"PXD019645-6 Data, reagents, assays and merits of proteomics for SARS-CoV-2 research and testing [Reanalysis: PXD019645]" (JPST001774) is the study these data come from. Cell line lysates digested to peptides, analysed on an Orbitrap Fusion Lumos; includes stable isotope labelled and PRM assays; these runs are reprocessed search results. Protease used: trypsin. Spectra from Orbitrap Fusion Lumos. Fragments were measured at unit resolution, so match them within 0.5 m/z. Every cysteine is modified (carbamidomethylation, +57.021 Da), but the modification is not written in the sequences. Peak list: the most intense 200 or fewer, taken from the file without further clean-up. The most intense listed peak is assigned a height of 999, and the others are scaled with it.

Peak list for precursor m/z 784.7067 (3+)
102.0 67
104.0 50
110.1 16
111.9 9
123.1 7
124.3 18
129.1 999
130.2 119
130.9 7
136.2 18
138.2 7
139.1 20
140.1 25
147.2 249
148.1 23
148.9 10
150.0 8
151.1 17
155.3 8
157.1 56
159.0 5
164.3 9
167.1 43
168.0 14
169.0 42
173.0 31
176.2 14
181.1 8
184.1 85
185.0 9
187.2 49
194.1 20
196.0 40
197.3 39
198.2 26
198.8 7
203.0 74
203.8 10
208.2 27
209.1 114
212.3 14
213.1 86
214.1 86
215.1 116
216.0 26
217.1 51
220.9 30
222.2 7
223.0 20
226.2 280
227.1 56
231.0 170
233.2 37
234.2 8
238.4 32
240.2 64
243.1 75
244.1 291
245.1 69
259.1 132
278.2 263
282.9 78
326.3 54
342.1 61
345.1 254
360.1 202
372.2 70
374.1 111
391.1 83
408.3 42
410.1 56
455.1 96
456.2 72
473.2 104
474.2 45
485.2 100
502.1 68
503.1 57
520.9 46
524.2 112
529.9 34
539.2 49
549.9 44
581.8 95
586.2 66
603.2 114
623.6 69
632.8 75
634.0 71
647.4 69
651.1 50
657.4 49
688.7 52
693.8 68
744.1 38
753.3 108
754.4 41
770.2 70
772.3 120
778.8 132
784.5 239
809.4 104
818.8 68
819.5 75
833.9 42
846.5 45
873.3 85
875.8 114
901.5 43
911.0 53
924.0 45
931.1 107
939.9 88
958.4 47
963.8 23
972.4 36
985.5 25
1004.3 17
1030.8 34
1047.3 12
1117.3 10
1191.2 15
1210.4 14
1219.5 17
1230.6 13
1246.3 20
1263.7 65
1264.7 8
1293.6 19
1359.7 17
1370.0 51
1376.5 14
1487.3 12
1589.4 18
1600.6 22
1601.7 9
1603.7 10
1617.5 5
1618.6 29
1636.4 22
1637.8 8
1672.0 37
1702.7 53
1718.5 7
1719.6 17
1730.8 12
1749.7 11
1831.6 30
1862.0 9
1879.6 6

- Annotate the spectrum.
  104.0 [imm(M)], 129.1 [y1-H2O], 147.2 [y1], 226.2 [b2-H2O], 244.1 [b2], 278.2 [y2], 345.1 [b3], 391.1 [y3], 524.2 [y8++], 581.8 [y9++], 586.2 [b5-NH3], 603.2 [b5], 753.3 [y12++], 778.8 [precursor-H2O+++], 818.8 [y13++], 875.8 [y14++], 901.5 [y7-NH3], 931.1 [y15-H2O++], 939.9 [y15++], 958.4 [b8-H2O], 972.4 [b16-H2O++], 1263.7 [y10], 1264.7 [y10 isotope]

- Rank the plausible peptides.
  DKTEELMELTDEQRNELMK - confident

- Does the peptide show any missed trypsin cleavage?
  Yes; the enzyme missed 2, after K2 and R14.

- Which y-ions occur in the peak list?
  y1, y2, y3, y8, y9, y10, y12, y13, y14 and y15.